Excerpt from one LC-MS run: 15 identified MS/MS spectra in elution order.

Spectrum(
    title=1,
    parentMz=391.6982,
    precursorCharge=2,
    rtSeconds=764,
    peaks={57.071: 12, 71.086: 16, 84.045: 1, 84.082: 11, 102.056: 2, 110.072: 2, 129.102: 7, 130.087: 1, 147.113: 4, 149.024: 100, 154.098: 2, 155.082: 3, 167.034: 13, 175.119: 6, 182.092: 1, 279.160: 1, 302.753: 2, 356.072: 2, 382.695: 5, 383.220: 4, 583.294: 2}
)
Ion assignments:
- 84.045: immonium E-H2O
- 102.056: immonium E
- 110.072: immonium H
- 175.119: y1
- 182.092: b2-H2O
- 382.695: precursor-H2O^2
- 383.220: y3
- 583.294: y5
Peptide matches:
* QAAEAHR (fairly confident)
Monoisotopic mass: 781.3831 Da | Precursor mass error: -1.6 ppm | Cleavages seen: 3 of 6

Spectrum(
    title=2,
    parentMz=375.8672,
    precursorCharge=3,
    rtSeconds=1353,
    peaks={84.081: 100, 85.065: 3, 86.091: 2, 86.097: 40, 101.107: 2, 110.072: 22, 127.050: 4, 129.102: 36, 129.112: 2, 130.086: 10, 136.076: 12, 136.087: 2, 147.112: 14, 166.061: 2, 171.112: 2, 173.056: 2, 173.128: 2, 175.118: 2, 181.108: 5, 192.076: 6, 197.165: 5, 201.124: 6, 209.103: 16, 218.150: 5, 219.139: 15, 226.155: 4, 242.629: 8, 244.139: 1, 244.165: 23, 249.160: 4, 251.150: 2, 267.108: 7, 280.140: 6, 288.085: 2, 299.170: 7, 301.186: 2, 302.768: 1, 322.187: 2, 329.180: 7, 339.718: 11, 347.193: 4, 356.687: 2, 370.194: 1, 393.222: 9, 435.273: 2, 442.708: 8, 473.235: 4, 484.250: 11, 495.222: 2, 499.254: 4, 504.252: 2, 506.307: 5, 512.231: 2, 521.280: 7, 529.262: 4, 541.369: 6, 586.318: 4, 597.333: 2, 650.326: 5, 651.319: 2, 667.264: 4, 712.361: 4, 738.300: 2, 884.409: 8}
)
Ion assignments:
- 84.081: immonium K-NH3
- 86.097: immonium L/I
- 101.107: a1
- 110.072: immonium H
- 129.102: y1-H2O
- 130.086: y1-NH3
- 147.112: y1
- 201.124: y2-NH3
- 218.150: y2
- 242.629: y4^2
- 288.085: internal GDD
- 299.170: y5^2
- 329.180: y3-H2O
- 347.193: y3
- 356.687: y6^2
- 370.194: precursor-NH3^3
- 442.708: y8^2
- 484.250: y4
- 495.222: internal DLHE
- 499.254: y9^2
- 512.231: b5-NH3
- 529.262: b5
- 597.333: y5
- 712.361: y6
- 884.409: y8
Peptide matches:
* KLGDDLHEAK (confident)
Monoisotopic mass: 1124.5826 Da | Precursor mass error: -2.5 ppm | Cleavages seen: 8 of 9

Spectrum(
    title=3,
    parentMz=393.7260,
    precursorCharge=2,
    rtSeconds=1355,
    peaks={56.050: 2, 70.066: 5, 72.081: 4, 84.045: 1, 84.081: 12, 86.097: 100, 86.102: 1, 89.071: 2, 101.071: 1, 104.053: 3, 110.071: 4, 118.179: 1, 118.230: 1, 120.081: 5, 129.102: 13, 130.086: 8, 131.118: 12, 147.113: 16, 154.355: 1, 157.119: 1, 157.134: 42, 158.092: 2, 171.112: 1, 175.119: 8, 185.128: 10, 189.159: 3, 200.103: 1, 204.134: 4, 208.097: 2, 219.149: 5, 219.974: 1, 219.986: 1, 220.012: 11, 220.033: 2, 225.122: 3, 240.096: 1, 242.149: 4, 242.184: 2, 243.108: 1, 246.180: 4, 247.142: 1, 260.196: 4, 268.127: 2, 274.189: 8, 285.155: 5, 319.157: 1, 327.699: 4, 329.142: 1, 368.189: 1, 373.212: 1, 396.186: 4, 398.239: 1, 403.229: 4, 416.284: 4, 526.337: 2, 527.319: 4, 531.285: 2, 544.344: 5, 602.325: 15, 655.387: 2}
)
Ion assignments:
- 72.081: immonium V
- 84.045: immonium E-H2O
- 86.097: immonium L/I
- 101.071: immonium Q
- 157.134: a2
- 158.092: y1-NH3
- 175.119: y1
- 185.128: b2
- 200.103: internal AQ
- 274.189: y2
- 329.142: internal AQE
- 403.229: y3
- 531.285: y4
- 602.325: y5
Peptide matches:
* AIAQEVR (fairly confident)
* LAAQDLR (doubtful)
Monoisotopic mass: 785.4396 Da | Precursor mass error: -2.7 ppm | Cleavages seen: 5 of 6

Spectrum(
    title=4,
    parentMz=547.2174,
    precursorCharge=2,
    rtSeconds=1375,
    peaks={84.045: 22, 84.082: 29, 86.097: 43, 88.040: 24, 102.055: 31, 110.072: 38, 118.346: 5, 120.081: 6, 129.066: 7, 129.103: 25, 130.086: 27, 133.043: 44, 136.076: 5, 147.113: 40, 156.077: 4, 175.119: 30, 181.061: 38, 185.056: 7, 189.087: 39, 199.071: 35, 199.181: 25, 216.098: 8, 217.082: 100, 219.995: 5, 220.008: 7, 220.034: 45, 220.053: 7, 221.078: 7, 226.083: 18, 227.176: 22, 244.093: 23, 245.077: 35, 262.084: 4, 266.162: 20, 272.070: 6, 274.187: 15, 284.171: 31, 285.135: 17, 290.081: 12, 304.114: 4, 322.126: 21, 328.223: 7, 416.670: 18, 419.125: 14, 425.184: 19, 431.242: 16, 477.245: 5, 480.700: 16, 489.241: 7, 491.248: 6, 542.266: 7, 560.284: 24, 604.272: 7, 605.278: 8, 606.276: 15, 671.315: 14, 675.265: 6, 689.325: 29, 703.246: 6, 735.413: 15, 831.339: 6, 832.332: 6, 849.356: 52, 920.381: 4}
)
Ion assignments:
- 84.045: immonium E-H2O
- 84.082: immonium K-NH3
- 88.040: a1
- 102.055: immonium E
- 110.072: immonium H
- 120.081: immonium F
- 129.103: y1-H2O
- 130.086: y1-NH3
- 133.043: immonium C(cam)
- 147.113: y1
- 217.082: a2
- 245.077: b2
- 262.084: internal EC(cam)-CO
- 266.162: y2-H2O
- 272.070: internal EC(cam)-H2O
- 284.171: y2
- 285.135: internal FH
- 290.081: internal EC(cam)
- 416.670: y6-NH3^2
- 419.125: internal EC(cam)E
- 425.184: y6^2
- 431.242: y3
- 480.700: y7-H2O^2
- 560.284: y4
- 671.315: y5-H2O
- 689.325: y5
- 831.339: y6-H2O
- 832.332: y6-NH3
- 849.356: y6
Peptide matches:
* DEC(cam)EEFHK (confident)
Monoisotopic mass: 1092.4182 Da | Precursor mass error: +1.8 ppm | Cleavages seen: 6 of 7

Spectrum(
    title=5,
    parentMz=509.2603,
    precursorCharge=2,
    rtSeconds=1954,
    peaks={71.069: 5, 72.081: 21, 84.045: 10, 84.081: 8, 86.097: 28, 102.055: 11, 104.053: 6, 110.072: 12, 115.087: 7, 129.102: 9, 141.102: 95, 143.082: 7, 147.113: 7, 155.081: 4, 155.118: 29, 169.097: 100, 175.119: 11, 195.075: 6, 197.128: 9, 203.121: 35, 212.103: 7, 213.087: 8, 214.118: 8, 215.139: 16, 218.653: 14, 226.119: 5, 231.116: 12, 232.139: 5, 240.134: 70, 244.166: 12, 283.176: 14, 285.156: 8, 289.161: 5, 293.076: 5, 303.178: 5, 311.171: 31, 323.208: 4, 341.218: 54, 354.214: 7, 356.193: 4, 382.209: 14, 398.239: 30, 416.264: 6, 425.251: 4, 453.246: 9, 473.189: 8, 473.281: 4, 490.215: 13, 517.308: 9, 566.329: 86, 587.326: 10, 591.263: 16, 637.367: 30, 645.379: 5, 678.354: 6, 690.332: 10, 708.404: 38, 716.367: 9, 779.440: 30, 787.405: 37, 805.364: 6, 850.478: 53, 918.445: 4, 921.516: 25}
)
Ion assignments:
- 72.081: immonium V
- 84.045: immonium E-H2O
- 86.097: immonium L/I
- 102.055: immonium E
- 104.053: immonium M
- 175.119: y1
- 203.121: a2
- 231.116: b2
- 232.139: y2
- 473.281: y4
- 587.326: y5
- 716.367: y6
- 787.405: y7
- 918.445: y8
Peptide matches:
* VMAENLQGR (confident)
Monoisotopic mass: 1016.5073 Da | Precursor mass error: -1.2 ppm | Cleavages seen: 7 of 8

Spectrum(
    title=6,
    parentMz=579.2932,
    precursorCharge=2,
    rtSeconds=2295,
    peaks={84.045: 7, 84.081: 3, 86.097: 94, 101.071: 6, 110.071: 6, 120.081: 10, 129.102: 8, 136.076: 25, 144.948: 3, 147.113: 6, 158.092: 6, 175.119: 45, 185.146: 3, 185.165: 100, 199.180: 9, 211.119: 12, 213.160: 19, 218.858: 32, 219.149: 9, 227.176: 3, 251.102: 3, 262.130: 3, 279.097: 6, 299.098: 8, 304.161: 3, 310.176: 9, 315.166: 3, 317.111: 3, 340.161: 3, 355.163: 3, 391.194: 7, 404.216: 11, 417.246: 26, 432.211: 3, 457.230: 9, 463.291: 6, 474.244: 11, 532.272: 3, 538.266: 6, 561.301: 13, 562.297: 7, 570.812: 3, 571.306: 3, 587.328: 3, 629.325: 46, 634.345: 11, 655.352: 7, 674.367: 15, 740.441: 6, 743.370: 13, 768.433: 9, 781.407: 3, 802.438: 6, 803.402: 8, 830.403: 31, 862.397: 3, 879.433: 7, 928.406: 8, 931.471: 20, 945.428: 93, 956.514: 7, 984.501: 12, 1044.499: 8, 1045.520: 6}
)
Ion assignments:
- 84.045: immonium E-H2O
- 86.097: immonium L/I
- 158.092: y1-NH3
- 175.119: y1
- 185.165: a2
- 213.160: b2
- 299.098: internal DSN-H2O
- 304.161: y2
- 310.176: b3-H2O
- 315.166: y5^2
- 317.111: internal DSN
- 417.246: y3
- 532.272: y4
- 629.325: y5
- 743.370: y6
- 830.403: y7
- 928.406: y8-NH3
- 945.428: y8
- 1044.499: y9
Peptide matches:
* LVDSNPDIER (confident)
Monoisotopic mass: 1156.5724 Da | Precursor mass error: -0.5 ppm | Cleavages seen: 9 of 9

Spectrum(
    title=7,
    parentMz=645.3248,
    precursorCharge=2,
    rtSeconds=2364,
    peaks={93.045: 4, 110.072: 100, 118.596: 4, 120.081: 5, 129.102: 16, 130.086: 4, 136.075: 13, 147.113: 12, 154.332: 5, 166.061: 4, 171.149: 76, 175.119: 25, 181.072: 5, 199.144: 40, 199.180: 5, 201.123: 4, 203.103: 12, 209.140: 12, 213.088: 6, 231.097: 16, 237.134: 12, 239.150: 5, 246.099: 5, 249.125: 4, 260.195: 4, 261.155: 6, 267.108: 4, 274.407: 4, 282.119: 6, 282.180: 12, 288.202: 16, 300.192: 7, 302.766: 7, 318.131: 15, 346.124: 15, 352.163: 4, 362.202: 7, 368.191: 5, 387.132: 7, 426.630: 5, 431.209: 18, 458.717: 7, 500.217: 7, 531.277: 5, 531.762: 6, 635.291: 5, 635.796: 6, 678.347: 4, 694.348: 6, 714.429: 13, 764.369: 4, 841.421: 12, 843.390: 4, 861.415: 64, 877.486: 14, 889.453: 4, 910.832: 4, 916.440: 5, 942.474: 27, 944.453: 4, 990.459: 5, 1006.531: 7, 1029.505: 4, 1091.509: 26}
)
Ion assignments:
- 129.102: y1-H2O
- 130.086: y1-NH3
- 147.113: y1
- 171.149: a2
- 199.144: b2
- 261.155: y2
- 282.180: b3-H2O
- 300.192: b3
- 362.202: y3
- 387.132: internal EPC(cam)
- 431.209: y7^2
- 500.217: internal PC(cam)EL
- 764.369: y6
- 843.390: y7-H2O
- 861.415: y7
- 990.459: y8
- 1029.505: b9
- 1091.509: y9
Peptide matches:
* VVTEPC(cam)ELTNK (confident)
Monoisotopic mass: 1288.6333 Da | Precursor mass error: +1.4 ppm | Cleavages seen: 7 of 10

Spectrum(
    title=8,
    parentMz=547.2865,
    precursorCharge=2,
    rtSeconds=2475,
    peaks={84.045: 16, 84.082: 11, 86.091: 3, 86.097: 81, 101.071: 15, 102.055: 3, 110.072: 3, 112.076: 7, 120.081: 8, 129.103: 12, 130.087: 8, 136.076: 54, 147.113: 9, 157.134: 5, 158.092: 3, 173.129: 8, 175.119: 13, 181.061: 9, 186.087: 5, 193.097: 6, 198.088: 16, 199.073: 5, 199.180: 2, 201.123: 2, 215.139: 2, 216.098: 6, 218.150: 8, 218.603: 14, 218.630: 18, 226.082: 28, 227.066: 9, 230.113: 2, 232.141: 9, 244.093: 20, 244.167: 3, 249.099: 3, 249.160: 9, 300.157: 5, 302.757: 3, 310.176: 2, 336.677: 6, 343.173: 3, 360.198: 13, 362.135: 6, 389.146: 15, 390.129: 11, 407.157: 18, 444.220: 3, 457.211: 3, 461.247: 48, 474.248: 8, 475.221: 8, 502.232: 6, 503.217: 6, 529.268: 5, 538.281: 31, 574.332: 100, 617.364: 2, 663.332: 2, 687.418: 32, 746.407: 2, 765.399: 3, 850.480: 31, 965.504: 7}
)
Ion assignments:
- 84.045: immonium Q-NH3
- 86.097: immonium L/I
- 101.071: a1
- 136.076: immonium Y
- 158.092: y1-NH3
- 175.119: y1
- 186.087: internal QG
- 215.139: internal LT
- 216.098: a2
- 226.082: b2-H2O
- 227.066: b2-NH3
- 230.113: internal TQ
- 232.141: y2
- 244.093: b2
- 343.173: y3-NH3
- 360.198: y3
- 389.146: b3-H2O
- 390.129: b3-NH3
- 407.157: b3
- 444.220: y4-NH3
- 461.247: y4
- 474.248: y8-H2O^2
- 502.232: b4-H2O
- 503.217: b4-NH3
- 538.281: precursor-H2O^2
- 574.332: y5
- 687.418: y6
- 850.480: y7
- 965.504: y8
Peptide matches:
* QDYILTQGR (confident)
Monoisotopic mass: 1092.5564 Da | Precursor mass error: +1.9 ppm | Cleavages seen: 8 of 8

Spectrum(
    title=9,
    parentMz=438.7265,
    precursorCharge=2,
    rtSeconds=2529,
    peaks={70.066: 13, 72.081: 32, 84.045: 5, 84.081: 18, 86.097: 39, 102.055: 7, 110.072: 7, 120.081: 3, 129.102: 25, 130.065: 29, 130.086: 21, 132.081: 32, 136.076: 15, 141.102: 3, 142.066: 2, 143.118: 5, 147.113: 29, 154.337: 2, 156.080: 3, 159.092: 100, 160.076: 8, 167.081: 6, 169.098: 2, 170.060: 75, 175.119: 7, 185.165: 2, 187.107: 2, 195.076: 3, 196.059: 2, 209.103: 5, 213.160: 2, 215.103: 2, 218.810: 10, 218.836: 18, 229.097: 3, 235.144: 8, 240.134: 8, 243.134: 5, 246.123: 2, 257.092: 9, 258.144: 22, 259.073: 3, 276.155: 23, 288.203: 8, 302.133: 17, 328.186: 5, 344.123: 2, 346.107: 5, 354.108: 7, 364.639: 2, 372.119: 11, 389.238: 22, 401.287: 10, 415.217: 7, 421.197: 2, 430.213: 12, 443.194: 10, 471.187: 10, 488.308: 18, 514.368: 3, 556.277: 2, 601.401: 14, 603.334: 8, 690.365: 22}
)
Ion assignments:
- 72.081: immonium V
- 84.045: immonium E-H2O
- 84.081: immonium K-NH3
- 86.097: immonium L/I
- 102.055: immonium E
- 129.102: y1-H2O
- 130.086: y1-NH3
- 147.113: y1
- 159.092: immonium W
- 185.165: internal VL-CO
- 187.107: internal DV-CO
- 213.160: internal VL
- 215.103: internal DV
- 243.134: internal LE
- 246.123: a2
- 258.144: y2-H2O
- 276.155: y2
- 302.133: internal SDV
- 328.186: internal DVL
- 389.238: y3
- 415.217: internal SDVL
- 430.213: precursor-NH3^2
- 488.308: y4
- 603.334: y5
- 690.365: y6
Peptide matches:
* WSDVLEK (confident)
Monoisotopic mass: 875.4389 Da | Precursor mass error: -0.5 ppm | Cleavages seen: 6 of 6

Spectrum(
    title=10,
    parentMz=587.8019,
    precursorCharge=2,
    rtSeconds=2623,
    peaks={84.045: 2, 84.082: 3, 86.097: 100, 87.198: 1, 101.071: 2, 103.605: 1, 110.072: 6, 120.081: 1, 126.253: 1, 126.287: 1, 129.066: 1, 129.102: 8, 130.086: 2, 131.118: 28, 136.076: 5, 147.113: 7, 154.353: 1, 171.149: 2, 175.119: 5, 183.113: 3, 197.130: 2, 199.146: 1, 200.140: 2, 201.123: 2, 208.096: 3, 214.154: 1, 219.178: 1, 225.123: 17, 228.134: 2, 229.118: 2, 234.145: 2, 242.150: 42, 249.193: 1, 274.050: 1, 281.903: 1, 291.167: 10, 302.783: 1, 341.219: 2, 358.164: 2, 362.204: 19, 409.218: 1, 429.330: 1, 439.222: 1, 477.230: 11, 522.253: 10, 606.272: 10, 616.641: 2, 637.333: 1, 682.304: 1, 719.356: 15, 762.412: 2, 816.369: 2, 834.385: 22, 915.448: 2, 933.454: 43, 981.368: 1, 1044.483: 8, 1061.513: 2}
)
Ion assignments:
- 84.045: immonium E-H2O
- 84.082: immonium K-NH3
- 86.097: immonium L/I
- 101.071: immonium Q
- 129.066: internal AG
- 129.102: y1-H2O
- 130.086: y1-NH3
- 147.113: y1
- 200.140: internal QV-CO
- 201.123: internal DL-CO
- 214.154: a2
- 225.123: b2-NH3
- 228.134: internal QV
- 229.118: internal DL
- 234.145: y2
- 242.150: b2
- 291.167: y3
- 341.219: b3
- 358.164: internal DLE
- 362.204: y4
- 439.222: b4-NH3
- 477.230: y5
- 522.253: y10-H2O^2
- 606.272: y6
- 719.356: y7
- 816.369: y8-H2O
- 834.385: y8
- 915.448: y9-H2O
- 933.454: y9
- 1044.483: y10-NH3
- 1061.513: y10
Peptide matches:
* IQVDLEDAGSK (confident)
Monoisotopic mass: 1173.5877 Da | Precursor mass error: +1.3 ppm | Cleavages seen: 10 of 10

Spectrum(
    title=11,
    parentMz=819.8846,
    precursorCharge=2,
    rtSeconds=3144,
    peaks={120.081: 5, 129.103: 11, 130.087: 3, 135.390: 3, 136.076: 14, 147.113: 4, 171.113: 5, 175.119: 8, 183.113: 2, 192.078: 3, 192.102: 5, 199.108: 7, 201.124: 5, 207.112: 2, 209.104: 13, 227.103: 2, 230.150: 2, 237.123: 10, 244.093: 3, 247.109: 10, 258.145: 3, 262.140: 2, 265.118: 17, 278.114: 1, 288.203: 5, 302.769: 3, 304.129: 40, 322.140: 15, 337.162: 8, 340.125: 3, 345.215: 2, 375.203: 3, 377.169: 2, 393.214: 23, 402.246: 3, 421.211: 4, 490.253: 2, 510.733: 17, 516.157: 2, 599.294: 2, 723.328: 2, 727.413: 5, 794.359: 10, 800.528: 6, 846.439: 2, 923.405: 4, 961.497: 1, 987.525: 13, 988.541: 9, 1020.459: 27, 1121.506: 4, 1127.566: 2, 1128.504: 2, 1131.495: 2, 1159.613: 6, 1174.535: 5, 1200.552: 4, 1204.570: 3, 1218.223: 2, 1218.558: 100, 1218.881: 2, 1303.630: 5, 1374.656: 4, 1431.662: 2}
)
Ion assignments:
- 136.076: immonium Y
- 171.113: internal PT-CO
- 175.119: y1
- 199.108: internal PT
- 227.103: internal PE
- 237.123: a2
- 247.109: b2-H2O
- 258.145: internal TGV
- 265.118: b2
- 304.129: b3-H2O
- 322.140: b3
- 393.214: a4
- 421.211: b4
- 510.733: y8^2
- 723.328: y5
- 794.359: y6
- 923.405: y7
- 1020.459: y8
- 1121.506: y9
- 1200.552: y10-H2O
- 1218.558: y10
- 1374.656: y12
Peptide matches:
* YTGVPTPEAC(cam)WTTR (confident)
Monoisotopic mass: 1637.7508 Da | Precursor mass error: +2.4 ppm | Cleavages seen: 9 of 13

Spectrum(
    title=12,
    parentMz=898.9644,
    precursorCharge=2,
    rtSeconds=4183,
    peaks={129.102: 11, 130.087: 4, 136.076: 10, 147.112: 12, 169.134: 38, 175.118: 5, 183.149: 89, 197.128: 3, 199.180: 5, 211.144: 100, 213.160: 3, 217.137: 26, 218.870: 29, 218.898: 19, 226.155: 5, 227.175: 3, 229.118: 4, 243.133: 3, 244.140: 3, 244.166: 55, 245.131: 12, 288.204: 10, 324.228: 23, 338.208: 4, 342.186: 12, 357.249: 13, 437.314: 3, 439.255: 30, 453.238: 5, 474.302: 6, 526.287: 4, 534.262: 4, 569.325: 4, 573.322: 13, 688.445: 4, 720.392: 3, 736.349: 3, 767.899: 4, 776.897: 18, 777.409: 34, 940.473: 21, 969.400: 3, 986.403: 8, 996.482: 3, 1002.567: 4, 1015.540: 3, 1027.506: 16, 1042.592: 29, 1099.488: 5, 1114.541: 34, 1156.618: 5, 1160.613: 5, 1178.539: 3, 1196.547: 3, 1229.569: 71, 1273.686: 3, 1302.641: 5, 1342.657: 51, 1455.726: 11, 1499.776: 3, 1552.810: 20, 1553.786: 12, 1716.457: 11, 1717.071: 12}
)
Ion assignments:
- 129.102: y1-H2O
- 130.087: y1-NH3
- 136.076: immonium Y
- 147.112: y1
- 183.149: internal PL-CO
- 199.180: internal LI-CO
- 211.144: internal PL
- 217.137: a2
- 226.155: y2-H2O
- 227.175: internal LI
- 229.118: internal ID
- 243.133: internal EL
- 244.166: y2
- 245.131: b2
- 324.228: internal PLI
- 342.186: b3
- 357.249: y3
- 439.255: internal PLID
- 526.287: internal PLIDS
- 573.322: y5
- 720.392: y6
- 767.899: y14-H2O^2
- 776.897: y14^2
- 777.409: y7
- 940.473: y8
- 1027.506: y9
- 1114.541: y10
- 1229.569: y11
- 1342.657: y12
- 1455.726: y13
- 1552.810: y14
Peptide matches:
* LMPLIDSSYGFSELPK (confident)
Monoisotopic mass: 1795.9066 Da | Precursor mass error: +4.2 ppm | Cleavages seen: 13 of 15

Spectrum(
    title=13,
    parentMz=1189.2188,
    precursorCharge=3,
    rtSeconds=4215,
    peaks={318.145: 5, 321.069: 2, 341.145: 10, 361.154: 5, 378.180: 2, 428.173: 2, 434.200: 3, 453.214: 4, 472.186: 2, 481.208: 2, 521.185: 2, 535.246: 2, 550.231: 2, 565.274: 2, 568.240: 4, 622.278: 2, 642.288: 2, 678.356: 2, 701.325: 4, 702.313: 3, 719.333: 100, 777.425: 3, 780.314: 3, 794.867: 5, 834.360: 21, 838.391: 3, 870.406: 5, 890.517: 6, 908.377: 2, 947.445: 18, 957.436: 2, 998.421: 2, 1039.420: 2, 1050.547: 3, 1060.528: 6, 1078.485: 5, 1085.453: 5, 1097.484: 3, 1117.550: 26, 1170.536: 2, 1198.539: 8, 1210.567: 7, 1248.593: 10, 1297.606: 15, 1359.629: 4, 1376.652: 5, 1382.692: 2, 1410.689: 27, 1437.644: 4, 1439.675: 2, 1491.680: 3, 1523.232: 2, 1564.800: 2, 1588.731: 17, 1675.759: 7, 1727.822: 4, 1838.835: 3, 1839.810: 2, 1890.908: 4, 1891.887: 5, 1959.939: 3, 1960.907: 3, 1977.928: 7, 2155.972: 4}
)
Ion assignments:
- 318.145: internal PGY
- 321.069: internal C(cam)C(cam)
- 341.145: internal PDQ
- 361.154: b3
- 434.200: y4
- 472.186: internal PDQM
- 481.208: internal PGYY
- 521.185: b4
- 535.246: y5
- 565.274: internal PSSGVH
- 568.240: internal PGYYS
- 622.278: y6
- 642.288: internal PDQMGL
- 701.325: y7-H2O
- 702.313: y7-NH3
- 719.333: y7
- 794.867: y15^2
- 834.360: y8
- 838.391: y16^2
- 947.445: y9
- 1060.528: y10
- 1078.485: y20^2
- 1085.453: b10
- 1117.550: y11
- 1170.536: a11
- 1198.539: b11
- 1248.593: y12
- 1297.606: b12
- 1359.629: y13-NH3
- 1376.652: y13
- 1382.692: a13
- 1410.689: b13
- 1491.680: y14
- 1523.232: y29^2
- 1588.731: y15
- 1675.759: y16
- 1727.822: b16
- 1838.835: y17
- 1890.908: b17
- 1977.928: b18
- 2155.972: y20
Peptide matches:
* SIC(cam)C(cam)PSSGVHIVLPGYYSPDQMGLLDPSTSDGR (confident)
Monoisotopic mass: 3564.6323 Da | Precursor mass error: +0.6 ppm | Cleavages seen: 20 of 32

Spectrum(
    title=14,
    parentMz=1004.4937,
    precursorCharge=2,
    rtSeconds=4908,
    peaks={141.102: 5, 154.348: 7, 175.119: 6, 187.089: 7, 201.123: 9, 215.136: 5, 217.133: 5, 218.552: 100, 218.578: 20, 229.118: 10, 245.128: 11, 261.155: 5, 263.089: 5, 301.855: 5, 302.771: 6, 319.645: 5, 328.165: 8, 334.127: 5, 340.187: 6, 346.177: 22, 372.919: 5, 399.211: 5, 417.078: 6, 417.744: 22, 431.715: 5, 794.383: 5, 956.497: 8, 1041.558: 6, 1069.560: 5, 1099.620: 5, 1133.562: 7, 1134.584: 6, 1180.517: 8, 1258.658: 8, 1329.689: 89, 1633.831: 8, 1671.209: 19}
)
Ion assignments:
- 175.119: y1
- 263.089: b2
- 328.165: internal PFT-H2O
- 334.127: b3
- 346.177: internal PFT
- 956.497: y7
- 1069.560: y8
- 1329.689: y10
Peptide matches:
* MMAPFTPYLTEYIFQR (fairly confident)
Monoisotopic mass: 2006.9634 Da | Precursor mass error: +4.7 ppm | Cleavages seen: 6 of 15

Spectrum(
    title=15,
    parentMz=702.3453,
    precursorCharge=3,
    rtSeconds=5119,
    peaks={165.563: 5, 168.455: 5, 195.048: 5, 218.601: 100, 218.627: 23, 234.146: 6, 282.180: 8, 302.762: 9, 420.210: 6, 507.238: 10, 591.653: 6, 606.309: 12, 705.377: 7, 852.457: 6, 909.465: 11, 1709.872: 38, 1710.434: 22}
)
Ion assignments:
- 234.146: y2
- 420.210: y4
- 507.238: y5
- 606.309: y6
- 705.377: y7
- 852.457: y8
- 909.465: y9
Peptide matches:
* AVNASYSDAGLFGFVVSADSK (fairly confident)
Monoisotopic mass: 2104.0113 Da | Precursor mass error: +1.3 ppm | Cleavages seen: 7 of 20

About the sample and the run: Sampled organism(s): Drosophila melanogaster. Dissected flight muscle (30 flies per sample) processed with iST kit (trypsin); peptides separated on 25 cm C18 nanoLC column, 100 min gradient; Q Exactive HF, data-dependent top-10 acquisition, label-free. Sample details: material: flight muscle. Digestion: trypsin. Acquisition details: instrument Q Exactive HF, fragmentation HCD.